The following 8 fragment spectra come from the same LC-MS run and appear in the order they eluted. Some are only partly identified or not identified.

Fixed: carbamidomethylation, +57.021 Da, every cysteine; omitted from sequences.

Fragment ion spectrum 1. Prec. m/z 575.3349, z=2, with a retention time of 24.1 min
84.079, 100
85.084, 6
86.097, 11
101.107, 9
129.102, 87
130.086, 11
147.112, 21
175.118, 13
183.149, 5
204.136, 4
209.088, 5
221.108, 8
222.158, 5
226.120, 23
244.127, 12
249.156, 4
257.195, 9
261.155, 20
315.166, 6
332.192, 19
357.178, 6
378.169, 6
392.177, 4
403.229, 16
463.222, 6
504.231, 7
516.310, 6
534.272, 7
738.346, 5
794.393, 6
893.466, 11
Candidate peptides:
  KKVDYIAANK (confident, 99%)
Assignments: 84.079 (imm(K-17)), 86.097 (imm(L/I)), 101.107 (a1), 129.102 (y1-18), 130.086 (y1-17), 147.112 (y1), 244.127 (y2-17), 257.195 (b2), 261.155 (y2), 315.166 (y3-17), 332.192 (y3), 392.177 (internal-DYI), 403.229 (y4), 516.310 (y5), 794.393 (y7), 893.466 (y8)

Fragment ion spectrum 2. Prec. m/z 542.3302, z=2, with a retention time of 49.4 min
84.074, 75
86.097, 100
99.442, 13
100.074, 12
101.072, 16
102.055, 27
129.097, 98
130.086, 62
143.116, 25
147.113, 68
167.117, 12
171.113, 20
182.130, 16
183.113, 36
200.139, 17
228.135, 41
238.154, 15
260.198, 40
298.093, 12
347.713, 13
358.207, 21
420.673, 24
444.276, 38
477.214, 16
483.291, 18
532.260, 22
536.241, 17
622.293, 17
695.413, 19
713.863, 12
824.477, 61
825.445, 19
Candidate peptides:
  GLVRPTAELK (probable, 90%)
Assignments: 86.097 (imm(L/I)), 102.055 (imm(E)), 130.086 (y1-17), 143.116 (a2), 147.113 (y1), 171.113 (b2), 260.198 (y2)

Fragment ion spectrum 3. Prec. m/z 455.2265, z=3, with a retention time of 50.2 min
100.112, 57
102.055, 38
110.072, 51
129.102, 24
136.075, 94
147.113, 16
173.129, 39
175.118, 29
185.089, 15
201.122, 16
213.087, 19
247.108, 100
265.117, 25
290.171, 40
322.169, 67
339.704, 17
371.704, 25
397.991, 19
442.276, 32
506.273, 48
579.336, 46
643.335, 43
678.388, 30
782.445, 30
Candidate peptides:
  EYETVVHAM(+15.99)LR (probable, 90%)
Assignments: 102.055 (a1), 110.072 (imm(H)), 136.075 (imm(Y)), 173.129 (internal-TV-28), 175.118 (y1), 201.122 (internal-TV), 265.117 (a2), 290.171 (y5-64^2), 322.169 (y5^2), 339.704 (y6-64^2), 371.704 (y6^2), 442.276 (y4-64), 506.273 (y4), 579.336 (y5-64), 643.335 (y5)

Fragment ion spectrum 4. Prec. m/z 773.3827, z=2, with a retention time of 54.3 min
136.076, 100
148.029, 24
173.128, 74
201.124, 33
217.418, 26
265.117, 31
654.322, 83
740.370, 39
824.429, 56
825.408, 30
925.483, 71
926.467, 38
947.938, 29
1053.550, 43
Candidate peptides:
  SIYEQTGISTYQR (probable, 90%)
Assignments: 136.076 (imm(Y)), 173.128 (a2), 201.124 (b2), 265.117 (internal-TY), 654.322 (y5), 824.429 (y7), 925.483 (y8)

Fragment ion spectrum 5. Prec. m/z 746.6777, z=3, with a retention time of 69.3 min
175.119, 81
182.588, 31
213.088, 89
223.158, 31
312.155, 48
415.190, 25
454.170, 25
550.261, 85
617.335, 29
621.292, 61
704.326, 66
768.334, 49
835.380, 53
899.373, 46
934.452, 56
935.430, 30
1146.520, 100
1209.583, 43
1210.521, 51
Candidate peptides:
  LSLDNQSGNVPDVMM(+15.99)APYDR (probable, 90%)
Assignments: 175.119 (y1), 312.155 (internal-VPD), 550.261 (y4), 621.292 (y5), 768.334 (y6), 835.380 (y7-64), 899.373 (y7), 1146.520 (y10-64), 1210.521 (y10)

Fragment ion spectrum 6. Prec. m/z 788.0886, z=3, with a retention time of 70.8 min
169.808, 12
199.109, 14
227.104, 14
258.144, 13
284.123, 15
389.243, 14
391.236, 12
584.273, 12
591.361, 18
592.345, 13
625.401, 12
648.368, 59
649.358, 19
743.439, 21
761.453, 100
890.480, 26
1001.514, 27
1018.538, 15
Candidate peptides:
  KYVTVGIPEGSNVQEIGTTLEK (probable, 90%)
Assignments: 258.144 (y2-18), 284.123 (internal-PEG), 389.243 (y3), 391.236 (b3), 648.368 (b6), 743.439 (b7-18), 761.453 (b7), 890.480 (y8), 1001.514 (y9-17), 1018.538 (y9)

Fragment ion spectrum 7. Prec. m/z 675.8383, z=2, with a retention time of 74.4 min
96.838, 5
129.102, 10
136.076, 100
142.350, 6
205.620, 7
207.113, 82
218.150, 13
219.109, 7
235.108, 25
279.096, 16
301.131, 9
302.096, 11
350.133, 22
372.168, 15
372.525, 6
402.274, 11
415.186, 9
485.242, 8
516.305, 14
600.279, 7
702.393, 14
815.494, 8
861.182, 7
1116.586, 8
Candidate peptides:
  AYDADLWNAIAK (confident, 99%)
Assignments: 129.102 (y1-18), 136.076 (imm(Y)), 207.113 (a2), 218.150 (y2), 235.108 (b2), 279.096 (internal-YD), 301.131 (internal-WN), 302.096 (internal-DAD), 350.133 (b3), 372.168 (internal-WNA), 402.274 (y4), 415.186 (internal-DADL), 516.305 (y5), 702.393 (y6), 815.494 (y7), 1116.586 (y10)

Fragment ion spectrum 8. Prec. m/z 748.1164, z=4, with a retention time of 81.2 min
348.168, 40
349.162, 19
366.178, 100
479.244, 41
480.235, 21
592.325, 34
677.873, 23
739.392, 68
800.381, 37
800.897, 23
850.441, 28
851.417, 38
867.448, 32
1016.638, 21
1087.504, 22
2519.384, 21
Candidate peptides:
  DIHPEYRPVVFMDTTTGYQFLSGSTK (possible, 60%)
Assignments: 348.168 (b3-18), 366.178 (b3), 479.244 (y5), 592.325 (y6), 739.392 (y7), 800.381 (b13^2), 867.448 (y8)

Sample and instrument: Organisms in this study: Streptococcus pneumoniae TIGR4 and Streptococcus pneumoniae D39. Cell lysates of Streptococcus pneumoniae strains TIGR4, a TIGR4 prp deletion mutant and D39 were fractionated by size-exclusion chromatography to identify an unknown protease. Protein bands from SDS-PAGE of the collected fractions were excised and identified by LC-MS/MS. Sample conditions: strain: TIGR4; genotype: wild type; material: cell lysate; extract: size-exclusion fractions 4-5, >10 kDa, SDS-PAGE band. The protease used was trypsin. Tandem mass spectra were obtained on Q Exactive HF.